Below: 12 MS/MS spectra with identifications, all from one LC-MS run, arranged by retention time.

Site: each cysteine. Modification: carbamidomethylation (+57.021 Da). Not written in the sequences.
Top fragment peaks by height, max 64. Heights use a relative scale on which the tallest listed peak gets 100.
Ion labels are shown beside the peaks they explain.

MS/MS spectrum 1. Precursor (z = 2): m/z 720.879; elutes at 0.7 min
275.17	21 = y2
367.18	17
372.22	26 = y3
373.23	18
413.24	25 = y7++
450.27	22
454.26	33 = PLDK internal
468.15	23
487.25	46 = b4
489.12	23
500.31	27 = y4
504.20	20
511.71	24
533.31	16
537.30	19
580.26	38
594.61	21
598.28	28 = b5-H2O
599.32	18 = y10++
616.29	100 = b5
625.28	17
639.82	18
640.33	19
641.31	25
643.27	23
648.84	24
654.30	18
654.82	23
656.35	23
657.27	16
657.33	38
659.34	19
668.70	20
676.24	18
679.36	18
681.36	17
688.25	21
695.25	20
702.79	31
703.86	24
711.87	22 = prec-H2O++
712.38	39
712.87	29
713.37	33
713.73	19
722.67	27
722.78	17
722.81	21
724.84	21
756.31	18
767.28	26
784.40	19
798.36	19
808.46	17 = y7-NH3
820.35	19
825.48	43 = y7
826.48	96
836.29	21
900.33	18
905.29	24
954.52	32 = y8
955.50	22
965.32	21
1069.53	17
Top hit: KDDKEPLDKPQK (90%)
Chemical formula: C62H105N17O22
Cleavages seen: 6 of 11

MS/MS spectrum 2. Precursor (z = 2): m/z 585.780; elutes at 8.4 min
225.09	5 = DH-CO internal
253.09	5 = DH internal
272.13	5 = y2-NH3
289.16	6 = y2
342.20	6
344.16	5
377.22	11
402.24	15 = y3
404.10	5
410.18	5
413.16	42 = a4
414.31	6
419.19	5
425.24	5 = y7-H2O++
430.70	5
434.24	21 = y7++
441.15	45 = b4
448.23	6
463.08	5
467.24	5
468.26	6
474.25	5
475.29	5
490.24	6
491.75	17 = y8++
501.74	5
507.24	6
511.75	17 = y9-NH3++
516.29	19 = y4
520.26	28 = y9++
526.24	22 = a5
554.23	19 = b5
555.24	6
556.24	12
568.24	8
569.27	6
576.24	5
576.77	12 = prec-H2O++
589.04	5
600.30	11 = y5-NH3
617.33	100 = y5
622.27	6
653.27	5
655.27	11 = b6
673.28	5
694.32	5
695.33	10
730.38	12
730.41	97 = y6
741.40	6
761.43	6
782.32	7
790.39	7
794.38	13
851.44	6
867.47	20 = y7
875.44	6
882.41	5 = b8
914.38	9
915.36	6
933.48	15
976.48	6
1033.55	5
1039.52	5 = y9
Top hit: MGDHLTNLNR (99%)
Chemical formula: C47H79N17O16S
Cleavages seen: 8 of 9

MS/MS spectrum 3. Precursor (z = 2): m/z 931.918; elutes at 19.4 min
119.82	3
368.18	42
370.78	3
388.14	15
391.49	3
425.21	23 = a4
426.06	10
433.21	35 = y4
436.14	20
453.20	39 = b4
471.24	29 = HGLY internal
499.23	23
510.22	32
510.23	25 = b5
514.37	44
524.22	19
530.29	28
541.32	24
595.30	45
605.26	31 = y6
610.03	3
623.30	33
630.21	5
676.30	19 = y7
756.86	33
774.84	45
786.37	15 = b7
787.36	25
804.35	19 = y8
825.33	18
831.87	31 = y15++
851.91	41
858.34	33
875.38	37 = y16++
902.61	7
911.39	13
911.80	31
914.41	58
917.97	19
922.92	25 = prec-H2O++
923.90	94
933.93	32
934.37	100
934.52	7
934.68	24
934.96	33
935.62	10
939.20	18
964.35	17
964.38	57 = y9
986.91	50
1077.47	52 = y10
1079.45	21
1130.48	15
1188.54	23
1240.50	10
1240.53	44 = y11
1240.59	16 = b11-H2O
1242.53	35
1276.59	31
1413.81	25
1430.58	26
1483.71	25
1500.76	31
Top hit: LSDHGLYLCQAGDGSNR (99%)
Chemical formula: C76H119N25O28S
Cleavages seen: 11 of 16

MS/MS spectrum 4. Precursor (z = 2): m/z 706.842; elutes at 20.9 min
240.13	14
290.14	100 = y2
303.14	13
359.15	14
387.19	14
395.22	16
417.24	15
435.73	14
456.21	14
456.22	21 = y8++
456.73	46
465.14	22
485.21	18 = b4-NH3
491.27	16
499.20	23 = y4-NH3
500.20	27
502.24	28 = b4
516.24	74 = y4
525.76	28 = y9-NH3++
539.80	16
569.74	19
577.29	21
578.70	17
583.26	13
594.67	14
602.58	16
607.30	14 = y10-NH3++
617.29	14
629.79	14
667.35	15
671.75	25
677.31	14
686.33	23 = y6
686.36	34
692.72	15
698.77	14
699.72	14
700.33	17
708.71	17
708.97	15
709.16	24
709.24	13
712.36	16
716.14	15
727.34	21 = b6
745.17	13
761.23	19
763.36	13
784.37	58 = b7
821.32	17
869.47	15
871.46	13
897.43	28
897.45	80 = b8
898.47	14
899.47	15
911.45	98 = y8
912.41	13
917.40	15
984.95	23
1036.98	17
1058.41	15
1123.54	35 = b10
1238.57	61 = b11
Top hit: [-17.0265]-QAYRPQGLPEDR (99%)
Chemical formula: C61H93N19O20
Cleavages seen: 6 of 11

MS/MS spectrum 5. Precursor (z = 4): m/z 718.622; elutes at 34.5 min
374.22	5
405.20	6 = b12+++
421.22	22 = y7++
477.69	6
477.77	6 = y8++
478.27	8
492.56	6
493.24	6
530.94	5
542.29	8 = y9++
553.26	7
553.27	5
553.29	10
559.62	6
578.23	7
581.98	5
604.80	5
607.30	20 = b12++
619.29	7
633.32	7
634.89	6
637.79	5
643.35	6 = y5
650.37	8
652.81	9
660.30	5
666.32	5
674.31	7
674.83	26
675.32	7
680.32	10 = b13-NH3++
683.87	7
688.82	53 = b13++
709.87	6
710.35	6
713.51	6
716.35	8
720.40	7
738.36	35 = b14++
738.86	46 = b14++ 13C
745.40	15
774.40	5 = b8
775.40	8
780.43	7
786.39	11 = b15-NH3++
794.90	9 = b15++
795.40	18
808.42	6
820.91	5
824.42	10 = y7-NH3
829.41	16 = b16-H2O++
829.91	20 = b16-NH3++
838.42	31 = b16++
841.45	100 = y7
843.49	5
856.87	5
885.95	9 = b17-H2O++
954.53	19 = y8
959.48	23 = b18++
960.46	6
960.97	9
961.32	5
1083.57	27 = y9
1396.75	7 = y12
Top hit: RGTLSTTGHSTNYVLSIELPTDRPQK (90%)
Chemical formula: C123H203N37O42
Cleavages seen: 10 of 25

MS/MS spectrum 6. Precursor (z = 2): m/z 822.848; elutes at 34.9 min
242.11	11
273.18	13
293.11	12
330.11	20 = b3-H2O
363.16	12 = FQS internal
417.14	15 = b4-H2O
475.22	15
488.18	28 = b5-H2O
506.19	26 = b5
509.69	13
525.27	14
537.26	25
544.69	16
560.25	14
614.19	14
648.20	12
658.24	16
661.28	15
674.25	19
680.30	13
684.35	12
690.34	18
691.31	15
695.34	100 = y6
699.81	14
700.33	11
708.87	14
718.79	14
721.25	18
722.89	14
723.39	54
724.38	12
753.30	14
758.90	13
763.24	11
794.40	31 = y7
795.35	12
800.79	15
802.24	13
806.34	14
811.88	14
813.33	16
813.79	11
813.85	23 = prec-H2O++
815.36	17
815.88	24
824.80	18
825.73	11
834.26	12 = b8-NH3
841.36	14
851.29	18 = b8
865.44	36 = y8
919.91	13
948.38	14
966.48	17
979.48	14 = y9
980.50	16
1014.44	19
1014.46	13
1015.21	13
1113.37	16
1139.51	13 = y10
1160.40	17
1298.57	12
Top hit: DMTSACNAVSAFQSR (90%)
Chemical formula: C65H105N21O25S2
Cleavages seen: 5 of 14

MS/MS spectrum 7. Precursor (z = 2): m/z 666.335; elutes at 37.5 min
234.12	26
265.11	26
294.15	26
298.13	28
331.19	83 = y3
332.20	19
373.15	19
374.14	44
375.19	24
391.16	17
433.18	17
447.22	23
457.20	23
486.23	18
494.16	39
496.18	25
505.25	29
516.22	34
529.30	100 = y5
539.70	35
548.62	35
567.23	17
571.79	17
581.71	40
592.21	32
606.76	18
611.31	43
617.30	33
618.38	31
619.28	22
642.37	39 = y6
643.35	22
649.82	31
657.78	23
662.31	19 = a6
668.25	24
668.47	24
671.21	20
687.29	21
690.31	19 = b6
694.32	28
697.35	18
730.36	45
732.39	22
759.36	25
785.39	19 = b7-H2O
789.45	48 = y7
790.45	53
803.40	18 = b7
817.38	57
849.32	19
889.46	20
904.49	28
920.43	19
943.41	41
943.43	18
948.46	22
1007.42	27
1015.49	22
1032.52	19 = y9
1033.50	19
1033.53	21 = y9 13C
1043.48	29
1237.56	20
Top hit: EAVENFLPTPSK (90%)
Chemical formula: C60H94N14O20
Cleavages seen: 5 of 11

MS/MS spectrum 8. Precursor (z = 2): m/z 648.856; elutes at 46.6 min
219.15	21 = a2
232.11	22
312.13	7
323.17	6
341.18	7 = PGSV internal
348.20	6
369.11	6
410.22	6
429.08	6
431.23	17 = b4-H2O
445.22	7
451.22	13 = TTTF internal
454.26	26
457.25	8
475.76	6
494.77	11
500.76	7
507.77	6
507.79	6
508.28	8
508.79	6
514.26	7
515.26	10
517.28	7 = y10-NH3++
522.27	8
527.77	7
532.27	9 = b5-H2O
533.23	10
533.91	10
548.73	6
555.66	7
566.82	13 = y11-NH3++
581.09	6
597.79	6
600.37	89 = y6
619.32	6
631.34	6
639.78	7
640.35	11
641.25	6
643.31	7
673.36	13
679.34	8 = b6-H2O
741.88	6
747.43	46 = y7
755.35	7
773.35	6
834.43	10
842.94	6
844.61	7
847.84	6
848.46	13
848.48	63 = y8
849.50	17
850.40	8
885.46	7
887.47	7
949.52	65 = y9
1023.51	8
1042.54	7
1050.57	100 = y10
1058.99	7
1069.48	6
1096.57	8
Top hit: FVTTTFPGSVLK (90%)
Chemical formula: C62H97N13O17
Cleavages seen: 5 of 11

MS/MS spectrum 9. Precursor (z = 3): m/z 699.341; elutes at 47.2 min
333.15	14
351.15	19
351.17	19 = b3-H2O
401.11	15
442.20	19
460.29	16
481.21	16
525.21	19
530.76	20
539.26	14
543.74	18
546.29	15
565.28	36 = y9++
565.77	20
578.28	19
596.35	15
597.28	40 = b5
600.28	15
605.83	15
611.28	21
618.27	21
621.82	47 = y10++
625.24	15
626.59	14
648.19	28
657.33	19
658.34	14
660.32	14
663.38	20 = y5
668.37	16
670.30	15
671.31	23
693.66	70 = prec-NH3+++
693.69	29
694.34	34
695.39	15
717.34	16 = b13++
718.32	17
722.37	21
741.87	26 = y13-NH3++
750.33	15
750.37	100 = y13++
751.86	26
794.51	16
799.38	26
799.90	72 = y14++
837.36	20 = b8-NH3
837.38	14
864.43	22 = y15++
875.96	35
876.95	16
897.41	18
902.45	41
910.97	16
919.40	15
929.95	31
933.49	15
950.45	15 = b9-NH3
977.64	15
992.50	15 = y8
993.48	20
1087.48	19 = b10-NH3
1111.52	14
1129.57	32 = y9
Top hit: [-17.0265]-QKEEVGEALHDVDFQQLK (90%)
Chemical formula: C92H142N24O32
Cleavages seen: 7 of 17

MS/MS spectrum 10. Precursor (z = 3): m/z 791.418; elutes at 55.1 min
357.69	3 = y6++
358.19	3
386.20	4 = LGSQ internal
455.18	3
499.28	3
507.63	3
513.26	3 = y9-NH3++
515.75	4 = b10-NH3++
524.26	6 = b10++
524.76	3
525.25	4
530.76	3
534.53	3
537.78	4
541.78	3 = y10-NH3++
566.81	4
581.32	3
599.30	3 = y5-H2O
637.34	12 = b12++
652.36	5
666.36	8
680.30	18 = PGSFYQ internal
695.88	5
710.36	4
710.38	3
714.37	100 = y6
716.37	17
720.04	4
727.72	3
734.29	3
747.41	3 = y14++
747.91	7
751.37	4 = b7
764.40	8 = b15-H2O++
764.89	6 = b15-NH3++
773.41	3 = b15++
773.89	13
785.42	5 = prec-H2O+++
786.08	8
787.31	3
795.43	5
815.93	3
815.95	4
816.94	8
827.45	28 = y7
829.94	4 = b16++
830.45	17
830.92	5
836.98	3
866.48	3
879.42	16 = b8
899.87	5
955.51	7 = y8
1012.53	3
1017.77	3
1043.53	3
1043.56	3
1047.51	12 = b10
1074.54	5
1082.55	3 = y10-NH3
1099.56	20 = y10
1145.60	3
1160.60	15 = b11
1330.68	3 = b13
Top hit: AKPGSFYQPALLGSQIPEEALR (90%)
Chemical formula: C108H170N28O32
Cleavages seen: 9 of 21

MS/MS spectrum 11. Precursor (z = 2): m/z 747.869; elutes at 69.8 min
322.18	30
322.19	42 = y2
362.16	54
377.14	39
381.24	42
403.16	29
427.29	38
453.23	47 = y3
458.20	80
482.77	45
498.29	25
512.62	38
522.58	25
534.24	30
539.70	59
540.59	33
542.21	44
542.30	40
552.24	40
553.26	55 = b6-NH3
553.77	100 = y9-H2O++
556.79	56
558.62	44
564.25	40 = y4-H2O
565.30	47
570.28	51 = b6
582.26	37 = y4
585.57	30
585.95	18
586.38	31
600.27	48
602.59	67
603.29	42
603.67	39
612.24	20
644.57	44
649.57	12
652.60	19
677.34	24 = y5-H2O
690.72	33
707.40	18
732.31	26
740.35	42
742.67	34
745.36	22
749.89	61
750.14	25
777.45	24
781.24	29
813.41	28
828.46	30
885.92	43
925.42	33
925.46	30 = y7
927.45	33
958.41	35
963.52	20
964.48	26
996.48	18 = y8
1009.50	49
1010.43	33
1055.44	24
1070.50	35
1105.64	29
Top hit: EAVAQAMVLEMFR (90%)
Chemical formula: C65H107N17O19S2
Cleavages seen: 5 of 12

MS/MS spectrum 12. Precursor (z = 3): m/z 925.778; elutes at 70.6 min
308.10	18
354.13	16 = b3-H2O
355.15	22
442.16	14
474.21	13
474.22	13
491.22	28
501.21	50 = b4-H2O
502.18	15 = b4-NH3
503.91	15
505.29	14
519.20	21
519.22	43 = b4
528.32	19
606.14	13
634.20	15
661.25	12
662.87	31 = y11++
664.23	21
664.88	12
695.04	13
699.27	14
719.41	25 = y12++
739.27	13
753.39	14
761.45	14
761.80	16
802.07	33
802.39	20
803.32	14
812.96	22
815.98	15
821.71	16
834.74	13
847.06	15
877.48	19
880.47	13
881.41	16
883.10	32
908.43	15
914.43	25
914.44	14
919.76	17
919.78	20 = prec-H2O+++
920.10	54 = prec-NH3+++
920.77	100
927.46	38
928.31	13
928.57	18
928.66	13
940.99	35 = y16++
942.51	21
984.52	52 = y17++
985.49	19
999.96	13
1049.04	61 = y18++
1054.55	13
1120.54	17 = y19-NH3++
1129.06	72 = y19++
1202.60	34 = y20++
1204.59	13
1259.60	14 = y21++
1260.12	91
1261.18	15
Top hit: EQNFCESQESVIALCTHLQQLIK (90%)
Chemical formula: C118H191N33O40S2
Cleavages seen: 8 of 22

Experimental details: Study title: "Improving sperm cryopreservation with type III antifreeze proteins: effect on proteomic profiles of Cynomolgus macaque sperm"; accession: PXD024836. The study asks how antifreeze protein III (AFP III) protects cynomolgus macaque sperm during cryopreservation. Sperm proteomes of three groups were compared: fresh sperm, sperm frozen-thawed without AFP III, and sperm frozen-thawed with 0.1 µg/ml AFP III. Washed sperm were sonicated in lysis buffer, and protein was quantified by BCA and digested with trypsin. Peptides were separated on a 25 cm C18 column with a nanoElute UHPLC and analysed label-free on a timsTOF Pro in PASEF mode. Recorded for this sample: organism: Macaca fascicularis; material: sperm. Enzyme: trypsin. The mass spectrometer used for acquisition was timsTOF Pro.